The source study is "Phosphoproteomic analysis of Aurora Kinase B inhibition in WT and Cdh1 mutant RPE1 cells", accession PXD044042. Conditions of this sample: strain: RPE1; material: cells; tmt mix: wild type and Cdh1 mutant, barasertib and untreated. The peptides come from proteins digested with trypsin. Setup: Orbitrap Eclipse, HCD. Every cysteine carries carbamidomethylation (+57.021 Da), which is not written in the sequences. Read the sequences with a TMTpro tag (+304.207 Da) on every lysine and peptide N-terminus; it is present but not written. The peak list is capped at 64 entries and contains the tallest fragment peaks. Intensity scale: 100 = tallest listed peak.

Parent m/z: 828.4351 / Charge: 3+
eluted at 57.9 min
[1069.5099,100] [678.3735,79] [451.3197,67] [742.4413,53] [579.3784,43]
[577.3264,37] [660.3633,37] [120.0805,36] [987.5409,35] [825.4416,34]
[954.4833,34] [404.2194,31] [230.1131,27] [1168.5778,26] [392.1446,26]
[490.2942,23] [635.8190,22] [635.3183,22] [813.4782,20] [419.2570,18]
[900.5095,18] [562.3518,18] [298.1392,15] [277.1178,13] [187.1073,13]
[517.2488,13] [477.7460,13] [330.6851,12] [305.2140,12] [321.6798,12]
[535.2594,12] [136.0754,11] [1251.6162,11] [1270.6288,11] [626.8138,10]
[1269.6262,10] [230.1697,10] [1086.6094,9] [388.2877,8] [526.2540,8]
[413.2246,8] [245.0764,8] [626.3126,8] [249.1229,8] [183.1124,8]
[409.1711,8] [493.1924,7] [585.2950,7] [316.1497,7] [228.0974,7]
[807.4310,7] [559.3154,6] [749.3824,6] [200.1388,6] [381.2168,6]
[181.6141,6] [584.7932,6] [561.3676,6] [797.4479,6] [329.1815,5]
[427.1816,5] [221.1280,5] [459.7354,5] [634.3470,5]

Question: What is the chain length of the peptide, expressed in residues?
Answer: Residues: 17.

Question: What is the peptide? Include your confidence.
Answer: NASTFEDVTQVSSAYQK
Certainty: 0.99

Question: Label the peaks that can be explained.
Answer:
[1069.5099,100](b_7) [678.3735,79](b_4) [451.3197,67](y_1) [742.4413,53](y_3) [579.3784,43](y_2)
[577.3264,37](b_3) [660.3633,37](b_4-H2O) [120.0805,36](imm(F)) [987.5409,35](y_6) [825.4416,34](b_5)
[954.4833,34](b_6) [404.2194,31](unknown) [230.1131,27](internal TQ) [1168.5778,26](b_8) [392.1446,26](internal FED)
[490.2942,23](b_2) [635.8190,22](unknown) [635.3183,22](unknown) [813.4782,20](y_4) [419.2570,18](b_1)
[900.5095,18](y_5) [562.3518,18](y_2-NH3) [298.1392,15](internal DVT-H2O) [277.1178,13](internal FE) [187.1073,13](internal VS)
[517.2488,13](unknown) [477.7460,13](unknown) [330.6851,12](unknown) [305.2140,12](cleaved tag) [321.6798,12](unknown)
[535.2594,12](unknown) [136.0754,11](imm(Y)) [1251.6162,11](b_9-H2O) [1270.6288,11](b_9 iso1) [626.8138,10](unknown)
[1269.6262,10](b_9) [230.1697,10](unknown) [1086.6094,9](y_7) [388.2877,8](unknown) [526.2540,8](unknown)
[413.2246,8](unknown) [245.0764,8](internal ED) [626.3126,8](unknown) [249.1229,8](internal TF) [183.1124,8](unknown)
[409.1711,8](internal SSAY) [493.1924,7](internal TFED) [585.2950,7](unknown) [316.1497,7](internal DVT) [228.0974,7](unknown)
[807.4310,7](b_5-H2O) [559.3154,6](b_3-H2O) [749.3824,6](unknown) [200.1388,6](unknown) [381.2168,6](unknown)
[181.6141,6](unknown) [584.7932,6](unknown) [561.3676,6](y_2-H2O) [797.4479,6](a_5) [329.1815,5](internal VTQ)
[427.1816,5](unknown) [221.1280,5](internal TF-CO) [459.7354,5](unknown) [634.3470,5](unknown)

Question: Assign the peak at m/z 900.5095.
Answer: The peak at m/z 900.5095 is the ion y_5, which here means the last 5 residues (SAYQK), charge 1+.

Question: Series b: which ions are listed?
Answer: b1, b2, b3, b4, b5, b6, b7, b8 and b9.

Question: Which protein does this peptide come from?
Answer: Src substrate cortactin (CTTN, Q14247), residues 320 to 336.